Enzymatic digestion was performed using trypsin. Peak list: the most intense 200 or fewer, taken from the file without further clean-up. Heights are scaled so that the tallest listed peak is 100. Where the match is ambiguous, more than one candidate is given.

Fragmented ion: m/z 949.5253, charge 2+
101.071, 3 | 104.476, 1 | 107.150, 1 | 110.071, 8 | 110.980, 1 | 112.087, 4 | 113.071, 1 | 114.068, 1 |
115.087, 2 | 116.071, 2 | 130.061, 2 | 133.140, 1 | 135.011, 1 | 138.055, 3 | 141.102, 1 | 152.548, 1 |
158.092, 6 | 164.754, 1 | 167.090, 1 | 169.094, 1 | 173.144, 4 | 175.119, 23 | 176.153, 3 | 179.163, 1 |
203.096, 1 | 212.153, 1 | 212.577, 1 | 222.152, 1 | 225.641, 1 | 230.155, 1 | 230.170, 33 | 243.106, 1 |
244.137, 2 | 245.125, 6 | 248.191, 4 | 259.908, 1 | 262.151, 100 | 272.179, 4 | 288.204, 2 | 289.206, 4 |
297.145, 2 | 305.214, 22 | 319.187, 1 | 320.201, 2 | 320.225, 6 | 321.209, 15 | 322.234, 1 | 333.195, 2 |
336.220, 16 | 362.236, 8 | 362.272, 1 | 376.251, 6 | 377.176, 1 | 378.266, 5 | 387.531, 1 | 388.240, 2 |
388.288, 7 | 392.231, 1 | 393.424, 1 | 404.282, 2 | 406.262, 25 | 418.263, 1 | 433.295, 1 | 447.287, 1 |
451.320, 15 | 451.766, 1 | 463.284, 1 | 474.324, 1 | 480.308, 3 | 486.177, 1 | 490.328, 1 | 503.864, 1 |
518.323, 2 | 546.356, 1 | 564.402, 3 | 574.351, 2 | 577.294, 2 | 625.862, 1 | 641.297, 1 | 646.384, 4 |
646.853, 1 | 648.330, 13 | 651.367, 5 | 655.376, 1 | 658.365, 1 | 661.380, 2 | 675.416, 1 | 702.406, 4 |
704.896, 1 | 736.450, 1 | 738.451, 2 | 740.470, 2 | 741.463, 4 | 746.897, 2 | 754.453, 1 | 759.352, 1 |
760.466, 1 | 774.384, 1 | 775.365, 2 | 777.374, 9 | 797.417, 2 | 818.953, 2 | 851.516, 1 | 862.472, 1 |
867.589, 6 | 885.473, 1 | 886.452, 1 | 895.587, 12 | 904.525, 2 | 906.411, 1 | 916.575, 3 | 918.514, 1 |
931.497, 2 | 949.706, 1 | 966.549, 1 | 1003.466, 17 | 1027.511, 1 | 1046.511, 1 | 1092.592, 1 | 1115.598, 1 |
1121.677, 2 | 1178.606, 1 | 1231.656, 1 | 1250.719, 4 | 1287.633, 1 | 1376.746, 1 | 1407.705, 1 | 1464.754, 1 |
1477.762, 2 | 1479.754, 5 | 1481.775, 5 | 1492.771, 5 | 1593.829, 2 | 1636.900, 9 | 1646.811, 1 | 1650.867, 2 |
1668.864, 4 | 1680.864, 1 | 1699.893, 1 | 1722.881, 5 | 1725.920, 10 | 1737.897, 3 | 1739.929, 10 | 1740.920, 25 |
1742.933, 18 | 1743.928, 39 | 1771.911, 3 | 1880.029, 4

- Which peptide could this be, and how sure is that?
  * [TMTpro]-TGK[TMTpro]PEEASLDSR, probability 99%

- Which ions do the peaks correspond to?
  112.087 immonium R-NH3, 133.140 reporter ion, 158.092 y1-NH3, 175.119 y1, 244.137 y2-H2O, 245.125 y2-NH3, 262.151 y2, 305.214 intact tag, 377.176 y3, 378.266 a1, 406.262 b1, 463.284 b2, 490.328 int. GK[TMTpro], 577.294 y5, 625.862 b6 2+, 648.330 y6, 661.380 b7 2+, 704.896 b8 2+, 746.897 y11 2+, 759.352 y7-H2O, 777.374 y7, 818.953 b10 2+, 862.472 b11 2+, 867.589 a3, 895.587 b3, 906.411 y8, 1003.466 y9, 1121.677 b5, 1250.719 b6, 1492.771 y11, 1636.900 b10

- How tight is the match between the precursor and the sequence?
  Calculation gives m/z 949.5274, hence an error of -2.2 ppm.

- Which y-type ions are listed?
  y1, y2, y3, y5, y6, y7, y8, y9 and y11.

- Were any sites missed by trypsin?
  Zero missed sites.

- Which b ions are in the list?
  b1, b2, b3, b5, b6, b7, b8, b10 and b11.